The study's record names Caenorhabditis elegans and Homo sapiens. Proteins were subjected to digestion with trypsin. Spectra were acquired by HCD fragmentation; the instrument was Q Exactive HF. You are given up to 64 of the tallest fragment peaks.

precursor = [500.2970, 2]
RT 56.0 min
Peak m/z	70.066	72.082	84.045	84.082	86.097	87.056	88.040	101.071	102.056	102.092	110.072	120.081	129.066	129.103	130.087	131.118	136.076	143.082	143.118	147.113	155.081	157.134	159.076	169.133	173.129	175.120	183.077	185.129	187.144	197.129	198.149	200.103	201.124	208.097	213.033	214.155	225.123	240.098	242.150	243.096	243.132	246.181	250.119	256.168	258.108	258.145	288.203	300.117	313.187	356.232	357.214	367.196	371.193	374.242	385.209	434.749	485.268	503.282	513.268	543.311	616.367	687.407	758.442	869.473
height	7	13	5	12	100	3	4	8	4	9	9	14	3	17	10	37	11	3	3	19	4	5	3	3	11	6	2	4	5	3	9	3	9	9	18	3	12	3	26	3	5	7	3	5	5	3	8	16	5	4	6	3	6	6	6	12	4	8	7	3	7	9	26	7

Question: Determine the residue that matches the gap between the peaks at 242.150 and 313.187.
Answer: Measured gap 71.037 versus residue mass 71.037: a match to alanine (A).

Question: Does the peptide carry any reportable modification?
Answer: Modifications to report: none.

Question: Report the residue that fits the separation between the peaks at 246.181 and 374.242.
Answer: The peaks are 128.061 apart, matching glutamine (Q) with residue mass 128.059.

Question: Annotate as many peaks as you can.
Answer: 147.11 (y(1)+ +K) | 246.18 (y(2)+ +V) | 374.24 (y(3)+ +Q) | 503.28 (y(4)+ +E) | 616.37 (y(5)+ +L) | 687.41 (y(6)+ +A) | 758.44 (y(7)+ +A) | 242.15 (b(2)+ +LQ) | 313.19 (b(3)+ +A) | 129.10 (y(1)-H2O+) | 130.09 (y(1)-NH3+) | 356.23 (y(3)-H2O+) | 357.21 (y(3)-NH3+) | 485.27 (y(4)-H2O+) | 869.47 (y(8)-NH3+) | 434.75 (y(8)-H2O++) | 225.12 (b(2)-NH3+) | 367.20 (b(4)-NH3+) | 214.16 (a(2)+) | 143.08 (int AA) | 157.13 (int AL-CO) | 185.13 (int AL) | 200.10 (int QA) | 240.10 (int EQ-H2O) | 243.13 (int LE) | 256.17 (int AAL) | 258.11 (int EQ) | 371.19 (int LEQ) | 385.21 (int AALE) | 72.08 (imm(V)) | 84.05 (imm(E-H2O)) | 84.08 (imm(K-NH3)) | 86.10 (imm(L/I)) | 101.07 (imm(Q)) | 102.06 (imm(E))

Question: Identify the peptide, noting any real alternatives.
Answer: LQAALEQVK [0.99]

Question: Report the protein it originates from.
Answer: Female germline-specific tumor suppressor gld-1 (gld-1, Q17339, Caenorhabditis elegans), residues 291 to 299.

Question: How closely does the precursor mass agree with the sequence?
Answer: The m/z should be 500.2953 in theory, so the error is +3.4 ppm.

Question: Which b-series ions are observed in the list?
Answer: b2 and b3.